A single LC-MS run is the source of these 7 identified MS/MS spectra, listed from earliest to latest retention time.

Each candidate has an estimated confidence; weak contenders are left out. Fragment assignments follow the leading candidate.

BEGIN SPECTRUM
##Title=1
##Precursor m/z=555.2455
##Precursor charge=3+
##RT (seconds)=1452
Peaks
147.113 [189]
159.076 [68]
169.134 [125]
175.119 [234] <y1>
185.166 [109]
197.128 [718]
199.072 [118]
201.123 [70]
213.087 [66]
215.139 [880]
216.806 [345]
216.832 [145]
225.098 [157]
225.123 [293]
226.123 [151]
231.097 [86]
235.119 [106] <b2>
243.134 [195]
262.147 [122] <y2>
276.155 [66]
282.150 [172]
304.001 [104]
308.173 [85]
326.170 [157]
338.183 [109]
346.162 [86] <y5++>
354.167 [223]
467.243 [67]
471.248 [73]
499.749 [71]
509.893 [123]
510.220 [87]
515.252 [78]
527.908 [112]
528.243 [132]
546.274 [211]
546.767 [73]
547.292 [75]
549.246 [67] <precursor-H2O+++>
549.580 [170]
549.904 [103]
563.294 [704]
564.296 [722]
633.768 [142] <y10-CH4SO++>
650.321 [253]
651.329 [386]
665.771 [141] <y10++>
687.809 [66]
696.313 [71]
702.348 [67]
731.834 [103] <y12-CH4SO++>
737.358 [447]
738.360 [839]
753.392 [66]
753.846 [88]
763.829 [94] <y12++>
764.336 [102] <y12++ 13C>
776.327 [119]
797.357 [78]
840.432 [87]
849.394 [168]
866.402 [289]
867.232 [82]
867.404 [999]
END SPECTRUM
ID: HPVAEYM[Oxidation]EHYESR
P(correct): 0.90
Bond coverage: 6 of 12; Organism: Bos taurus; Order not fixed by the main ion series: A4-E8, H9-E11
Another precursor seems to contribute: EIESSPQYR (2+, m/z 554.77): b2 243.13, y2 338.18, y4 563.29, y5 650.32, y6 737.36, y7 866.40

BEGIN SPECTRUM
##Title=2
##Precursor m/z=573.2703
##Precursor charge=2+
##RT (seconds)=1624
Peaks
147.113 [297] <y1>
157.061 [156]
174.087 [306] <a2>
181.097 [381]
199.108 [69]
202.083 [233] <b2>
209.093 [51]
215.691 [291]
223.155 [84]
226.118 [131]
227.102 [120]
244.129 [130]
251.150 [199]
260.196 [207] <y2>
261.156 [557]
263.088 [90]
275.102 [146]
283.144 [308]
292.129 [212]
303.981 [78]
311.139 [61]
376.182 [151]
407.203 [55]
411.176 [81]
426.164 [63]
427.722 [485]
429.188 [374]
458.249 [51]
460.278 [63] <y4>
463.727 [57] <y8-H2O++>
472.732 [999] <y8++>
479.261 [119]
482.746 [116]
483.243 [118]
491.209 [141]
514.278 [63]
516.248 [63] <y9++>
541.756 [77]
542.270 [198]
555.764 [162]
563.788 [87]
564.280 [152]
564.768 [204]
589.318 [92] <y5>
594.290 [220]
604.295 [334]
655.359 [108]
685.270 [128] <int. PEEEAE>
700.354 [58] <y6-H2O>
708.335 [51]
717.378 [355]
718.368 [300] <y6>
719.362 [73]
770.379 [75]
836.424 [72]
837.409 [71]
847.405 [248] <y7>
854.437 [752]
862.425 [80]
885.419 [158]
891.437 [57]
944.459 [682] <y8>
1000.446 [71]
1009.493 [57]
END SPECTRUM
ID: NSPEEEAELK
P(correct): 0.99
Bond coverage: 8 of 9; Organism: Bos taurus; Order not fixed by the main ion series: A7-E8

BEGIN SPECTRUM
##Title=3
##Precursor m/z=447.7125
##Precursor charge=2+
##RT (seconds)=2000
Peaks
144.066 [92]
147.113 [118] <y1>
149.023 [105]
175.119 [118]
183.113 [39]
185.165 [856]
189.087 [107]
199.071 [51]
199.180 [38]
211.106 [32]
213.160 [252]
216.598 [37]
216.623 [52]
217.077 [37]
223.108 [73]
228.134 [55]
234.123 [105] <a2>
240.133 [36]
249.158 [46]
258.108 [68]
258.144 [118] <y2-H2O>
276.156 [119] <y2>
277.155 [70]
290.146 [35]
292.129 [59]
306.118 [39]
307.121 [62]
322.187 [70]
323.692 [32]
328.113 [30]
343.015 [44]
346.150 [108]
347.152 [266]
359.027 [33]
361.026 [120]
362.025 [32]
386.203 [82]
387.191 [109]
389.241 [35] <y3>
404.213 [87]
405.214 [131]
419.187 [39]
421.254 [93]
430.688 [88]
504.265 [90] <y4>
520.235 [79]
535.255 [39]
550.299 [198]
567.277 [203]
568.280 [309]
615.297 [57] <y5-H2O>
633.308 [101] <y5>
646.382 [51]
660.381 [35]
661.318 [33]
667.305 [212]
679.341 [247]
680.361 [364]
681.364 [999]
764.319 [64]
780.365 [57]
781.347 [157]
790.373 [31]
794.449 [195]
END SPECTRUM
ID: NFEDIEK
P(correct): 0.90
Bond coverage: 5 of 6; Organism: Bos taurus; Order not fixed by the main ion series: N1-F2

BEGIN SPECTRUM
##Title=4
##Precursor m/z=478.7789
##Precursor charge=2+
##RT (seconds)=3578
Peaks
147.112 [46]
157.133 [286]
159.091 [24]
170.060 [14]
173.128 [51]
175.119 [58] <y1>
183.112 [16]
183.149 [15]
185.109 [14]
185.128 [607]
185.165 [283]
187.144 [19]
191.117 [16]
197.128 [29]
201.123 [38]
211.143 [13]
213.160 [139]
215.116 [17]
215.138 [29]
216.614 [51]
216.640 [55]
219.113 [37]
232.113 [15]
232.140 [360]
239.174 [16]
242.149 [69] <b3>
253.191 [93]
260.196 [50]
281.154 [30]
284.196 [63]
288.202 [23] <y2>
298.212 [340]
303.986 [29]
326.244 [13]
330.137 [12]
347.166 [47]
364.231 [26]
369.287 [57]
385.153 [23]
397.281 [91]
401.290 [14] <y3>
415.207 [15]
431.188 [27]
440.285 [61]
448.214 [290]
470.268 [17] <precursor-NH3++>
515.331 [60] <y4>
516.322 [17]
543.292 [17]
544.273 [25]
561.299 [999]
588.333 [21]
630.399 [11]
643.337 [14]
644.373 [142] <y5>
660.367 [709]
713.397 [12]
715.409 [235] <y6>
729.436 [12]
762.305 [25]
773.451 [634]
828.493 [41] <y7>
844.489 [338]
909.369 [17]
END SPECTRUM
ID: GALAENLLR
P(correct): 0.90
Bond coverage: 7 of 8; Organism: Bos taurus; Order not fixed by the main ion series: G1-A2

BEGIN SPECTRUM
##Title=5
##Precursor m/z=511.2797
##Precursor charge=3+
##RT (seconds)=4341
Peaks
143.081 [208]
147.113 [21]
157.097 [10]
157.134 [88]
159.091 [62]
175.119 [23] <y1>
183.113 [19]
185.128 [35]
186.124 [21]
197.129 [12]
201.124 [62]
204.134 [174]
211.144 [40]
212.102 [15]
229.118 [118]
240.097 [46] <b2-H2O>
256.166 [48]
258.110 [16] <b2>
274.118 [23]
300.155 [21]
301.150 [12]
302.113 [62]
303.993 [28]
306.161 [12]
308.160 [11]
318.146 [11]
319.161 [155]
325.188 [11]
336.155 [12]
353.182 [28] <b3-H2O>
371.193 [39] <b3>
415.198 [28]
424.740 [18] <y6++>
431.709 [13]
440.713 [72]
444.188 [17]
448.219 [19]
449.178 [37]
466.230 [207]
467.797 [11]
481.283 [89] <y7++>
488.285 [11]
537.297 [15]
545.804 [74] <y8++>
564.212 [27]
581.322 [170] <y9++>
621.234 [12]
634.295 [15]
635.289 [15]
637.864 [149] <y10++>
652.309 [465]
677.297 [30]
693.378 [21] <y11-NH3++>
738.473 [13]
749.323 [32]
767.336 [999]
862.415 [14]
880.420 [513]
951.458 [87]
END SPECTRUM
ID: EQLAELRQEFLR
P(correct): 0.90
Bond coverage: 6 of 11; Organism: Bos taurus; Order not fixed by the main ion series: E1-Q2, R7-L11
Another precursor seems to contribute: AAIDWFDGK (2+, m/z 511.75): b2 143.08, y1 147.11, y2 204.13, b3 256.17, y3 319.16, y4 466.23, y5 652.31, y6 767.34, y7 880.42, y8 951.46

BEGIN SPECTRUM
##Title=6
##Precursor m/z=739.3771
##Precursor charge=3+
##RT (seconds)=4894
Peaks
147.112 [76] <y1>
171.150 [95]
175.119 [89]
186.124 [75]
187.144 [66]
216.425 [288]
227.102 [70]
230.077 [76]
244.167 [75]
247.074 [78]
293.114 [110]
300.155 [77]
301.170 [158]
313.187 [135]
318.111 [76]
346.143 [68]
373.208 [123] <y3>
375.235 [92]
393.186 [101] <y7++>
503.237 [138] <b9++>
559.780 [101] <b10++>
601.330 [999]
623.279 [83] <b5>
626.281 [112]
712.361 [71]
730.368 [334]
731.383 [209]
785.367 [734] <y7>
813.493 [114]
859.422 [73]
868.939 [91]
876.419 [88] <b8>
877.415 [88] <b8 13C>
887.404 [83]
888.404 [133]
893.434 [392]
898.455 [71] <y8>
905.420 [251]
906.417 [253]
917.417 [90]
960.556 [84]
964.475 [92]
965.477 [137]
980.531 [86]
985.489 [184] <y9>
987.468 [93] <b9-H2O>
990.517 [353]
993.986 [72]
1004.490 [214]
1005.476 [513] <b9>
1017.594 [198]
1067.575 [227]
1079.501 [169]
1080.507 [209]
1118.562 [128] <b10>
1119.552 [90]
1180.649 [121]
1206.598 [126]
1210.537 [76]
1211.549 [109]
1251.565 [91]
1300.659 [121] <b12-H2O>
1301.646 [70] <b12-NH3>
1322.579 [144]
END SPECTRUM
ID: EEHVQGPVELLSIPEDAPEK
P(correct): 0.90
Bond coverage: 9 of 19; Organism: Bos taurus; Order not fixed by the main ion series: E1-Q5, G6-V8, P14-A17, P18-E19
Another precursor seems to contribute: FFDHSGTLVMDAYEPEISR (3+, m/z 738.68): y1 175.12, y3 375.24, y5 601.33, y7 893.43, b8 905.42, y8 964.48, b9 1004.49, y9 1079.50, y10 1210.54

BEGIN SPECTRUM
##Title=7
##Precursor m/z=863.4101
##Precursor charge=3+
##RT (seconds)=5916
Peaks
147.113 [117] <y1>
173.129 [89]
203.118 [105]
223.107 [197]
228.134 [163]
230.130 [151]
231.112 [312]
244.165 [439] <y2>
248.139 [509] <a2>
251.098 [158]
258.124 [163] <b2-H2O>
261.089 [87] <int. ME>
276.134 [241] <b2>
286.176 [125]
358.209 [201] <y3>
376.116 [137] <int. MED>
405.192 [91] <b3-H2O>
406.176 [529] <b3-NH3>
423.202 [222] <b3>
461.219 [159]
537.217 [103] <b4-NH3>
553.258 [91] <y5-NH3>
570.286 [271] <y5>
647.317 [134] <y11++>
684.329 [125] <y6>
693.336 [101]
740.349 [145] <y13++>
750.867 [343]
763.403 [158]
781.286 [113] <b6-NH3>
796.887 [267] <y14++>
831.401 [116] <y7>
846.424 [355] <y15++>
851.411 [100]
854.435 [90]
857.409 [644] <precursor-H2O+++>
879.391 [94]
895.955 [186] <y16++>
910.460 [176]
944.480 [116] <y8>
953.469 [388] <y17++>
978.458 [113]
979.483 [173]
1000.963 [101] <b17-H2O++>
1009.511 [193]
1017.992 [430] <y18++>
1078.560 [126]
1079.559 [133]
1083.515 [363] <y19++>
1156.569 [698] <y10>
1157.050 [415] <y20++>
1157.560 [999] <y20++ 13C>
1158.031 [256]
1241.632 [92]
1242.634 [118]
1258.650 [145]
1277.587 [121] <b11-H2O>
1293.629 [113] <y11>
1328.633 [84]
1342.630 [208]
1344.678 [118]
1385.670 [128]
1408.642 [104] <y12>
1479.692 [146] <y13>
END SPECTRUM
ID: QFFMEDVVLADHPDIFNPDNPK
P(correct): 0.99
Bond coverage: 18 of 21; Organism: Bos taurus; Order not fixed by the main ion series: Q1-F2, P13-D14, P18-D19

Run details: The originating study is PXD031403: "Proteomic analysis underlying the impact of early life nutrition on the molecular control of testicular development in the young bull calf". The biological material was derived from Bos taurus. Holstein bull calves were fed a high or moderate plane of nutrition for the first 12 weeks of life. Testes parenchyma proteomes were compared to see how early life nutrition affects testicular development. Experimental condition: material: testes parenchyma. The digest was prepared with trypsin. For these measurements the instrument was Q Exactive and fragmentation was done by HCD.